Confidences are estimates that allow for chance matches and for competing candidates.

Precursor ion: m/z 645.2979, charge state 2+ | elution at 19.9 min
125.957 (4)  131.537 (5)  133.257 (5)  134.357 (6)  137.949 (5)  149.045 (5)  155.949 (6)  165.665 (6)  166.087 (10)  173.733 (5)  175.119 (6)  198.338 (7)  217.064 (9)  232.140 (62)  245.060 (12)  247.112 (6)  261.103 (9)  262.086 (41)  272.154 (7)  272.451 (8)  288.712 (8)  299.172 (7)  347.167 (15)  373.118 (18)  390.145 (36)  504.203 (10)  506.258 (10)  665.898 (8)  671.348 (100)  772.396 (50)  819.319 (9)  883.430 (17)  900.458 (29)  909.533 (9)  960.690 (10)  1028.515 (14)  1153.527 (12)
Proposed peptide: M(+15.99)NQQTPNLDGR
Estimated probability: 0.99
Theoretical neutral mass: 1288.5830 Da; Intensity explained: 68%; Bonds covered: 7 of 10; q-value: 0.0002; Source protein: 2-oxoacid dehydrogenase acyltransferase catalytic domain-containing protein (THSYN_08195, A0A2K8U7A4); Residues: 1-11; Taxon: Candidatus Thiodictyon; Observed mass: 1288.581 Da; Order not shown by the fragments: M1-N2, P6-L8
Ion assignments: y6 = 671.35 | y2 = 232.14 | y7 = 772.40 | b2 = 262.09 | b3 = 390.15 | y8 = 900.46 | b3-17 = 373.12 | y8-17 = 883.43 | y3 = 347.17 | y9 = 1028.52 | b2-17 = 245.06 | y1 = 175.12

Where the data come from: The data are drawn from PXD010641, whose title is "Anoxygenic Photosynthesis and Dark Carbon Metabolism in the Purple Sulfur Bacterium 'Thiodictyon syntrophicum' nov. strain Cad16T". The specimen is from Candidatus Thiodictyon syntrophicum str. Cad16. Purple sulfur bacterium str. Cad16T cultures were incubated in dialysis bags in the Lake Cadagno chemocline for three months. Samples were taken during day (light) and night (dark) to compare the proteome by label-free quantitative proteomics. Recorded for this sample: strain: Cad16T; genome: GCA_002813775.1; material: cells from in situ dialysis bag culture; medium: autotrophic Pfennig's medium II; setting: Lake Cadagno chemocline, in situ. Proteins were digested with trypsin. Fragmentation: HCD; instrument: Q Exactive.